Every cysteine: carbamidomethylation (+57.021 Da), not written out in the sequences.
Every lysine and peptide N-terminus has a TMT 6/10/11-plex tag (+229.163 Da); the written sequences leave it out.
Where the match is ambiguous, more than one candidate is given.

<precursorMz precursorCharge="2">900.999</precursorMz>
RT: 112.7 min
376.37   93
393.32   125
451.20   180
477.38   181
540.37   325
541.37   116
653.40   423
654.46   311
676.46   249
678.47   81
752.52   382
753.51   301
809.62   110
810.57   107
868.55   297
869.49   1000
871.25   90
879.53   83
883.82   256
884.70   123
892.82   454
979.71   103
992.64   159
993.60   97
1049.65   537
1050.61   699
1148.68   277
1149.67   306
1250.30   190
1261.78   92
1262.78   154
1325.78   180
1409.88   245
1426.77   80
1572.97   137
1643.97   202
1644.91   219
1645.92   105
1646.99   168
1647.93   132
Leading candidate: YFLVGSNNAETK (confidence 99%)
Modified residues: only the fixed ones
Formula: C76[13C]8H131N17[15N]2O24
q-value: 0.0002
From protein: Polyphosphoinositide phosphatase (FIG4, Q92562)
Species: Homo sapiens
Precursor neutral mass: 1799.983 Da
Order not fixed by the main ion series: S6-E10
Fragment annotation:
376.37 y1
477.38 y2
1049.65 y8
1148.68 y9
1261.78 y10
393.32 b1
540.37 b2
653.40 b3
752.52 b4
809.62 b5
868.55 a6
992.64 y7 or b7-H2O
541.37 b2 isotope

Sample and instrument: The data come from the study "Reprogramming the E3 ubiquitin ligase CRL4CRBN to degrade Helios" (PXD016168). The sample comes from Homo sapiens. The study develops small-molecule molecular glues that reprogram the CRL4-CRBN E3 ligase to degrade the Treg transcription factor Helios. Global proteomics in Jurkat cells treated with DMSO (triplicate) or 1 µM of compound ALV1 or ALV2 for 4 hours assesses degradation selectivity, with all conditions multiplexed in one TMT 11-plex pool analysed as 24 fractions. Peptides were produced with trypsin as the protease. The peptide ions were fragmented by CID; the mass spectrometer was Orbitrap Fusion Lumos. The fragment scans are low resolution (about ±0.5 m/z).